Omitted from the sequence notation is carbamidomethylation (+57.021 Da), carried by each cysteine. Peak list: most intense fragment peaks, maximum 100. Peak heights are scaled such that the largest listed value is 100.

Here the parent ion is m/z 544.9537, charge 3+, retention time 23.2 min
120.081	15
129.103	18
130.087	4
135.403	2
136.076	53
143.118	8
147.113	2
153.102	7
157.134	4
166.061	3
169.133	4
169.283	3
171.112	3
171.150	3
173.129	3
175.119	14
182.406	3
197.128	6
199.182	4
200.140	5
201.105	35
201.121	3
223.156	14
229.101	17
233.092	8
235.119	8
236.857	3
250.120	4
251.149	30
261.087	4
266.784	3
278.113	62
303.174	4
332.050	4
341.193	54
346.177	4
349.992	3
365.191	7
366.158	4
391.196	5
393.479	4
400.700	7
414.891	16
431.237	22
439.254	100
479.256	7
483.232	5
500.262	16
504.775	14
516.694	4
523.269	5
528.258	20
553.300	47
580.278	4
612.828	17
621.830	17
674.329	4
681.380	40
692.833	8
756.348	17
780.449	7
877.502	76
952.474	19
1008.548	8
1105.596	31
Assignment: YNIHPMPVHLQQR - 99%
Monoisotopic mass: 1631.8355 Da
Source protein: GDH/6PGL endoplasmic bifunctional protein (H6PD, O95479)
Species: Homo sapiens
Observed mass: 1631.839 Da
Residues whose order the peaks leave open: Y1-N2, H9-L10
Peak labels: 136.08: immonium Y | 169.13: PV-CO internal | 175.12: y1 | 197.13: PV internal | 201.11: PM-CO internal | 223.16: IH-CO internal | 229.10: PM internal | 235.12: HP internal | 250.12: a2 | 251.15: IH internal | 261.09: b2-NH3 | 278.11: b2 | 341.19: y5++ | 365.19: NIH internal | 366.16: HPM internal | 391.20: b3 | 414.89: y10+++ | 431.24: y3 | 439.25: y7++ | 500.26: a4 | 504.78: y8++ | 528.26: b4 | 553.30: y9++ | 621.83: y10++ | 681.38: y5 | 756.35: b6 | 780.45: y6 | 877.50: y7 | 952.47: b8 | 1008.55: y8 | 1105.60: y9

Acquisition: Species sampled: Homo sapiens. Fragmentation technique: HCD.